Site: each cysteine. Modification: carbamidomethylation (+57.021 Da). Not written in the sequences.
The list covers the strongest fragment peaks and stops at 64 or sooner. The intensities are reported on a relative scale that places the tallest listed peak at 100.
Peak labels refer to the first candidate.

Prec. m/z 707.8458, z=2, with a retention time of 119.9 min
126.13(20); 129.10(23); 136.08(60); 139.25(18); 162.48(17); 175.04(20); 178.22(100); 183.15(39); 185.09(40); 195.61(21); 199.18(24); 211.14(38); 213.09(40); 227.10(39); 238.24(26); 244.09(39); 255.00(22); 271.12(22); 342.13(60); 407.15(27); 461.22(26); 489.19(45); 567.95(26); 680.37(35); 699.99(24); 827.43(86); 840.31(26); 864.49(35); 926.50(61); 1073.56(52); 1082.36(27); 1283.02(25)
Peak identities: none
Proposed sequence: no reliable match
Neutral mass: 1413.677 Da

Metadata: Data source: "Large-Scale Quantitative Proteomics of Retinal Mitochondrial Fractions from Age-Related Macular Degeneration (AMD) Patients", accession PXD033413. Biological source: Homo sapiens. Conditions of this sample: material: retinal pigment epithelium, organelle-enriched fraction; clinical group: early AMD (Minnesota Grading System stage 2). The sample was digested using trypsin. Acquisition was done on Orbitrap Fusion Lumos.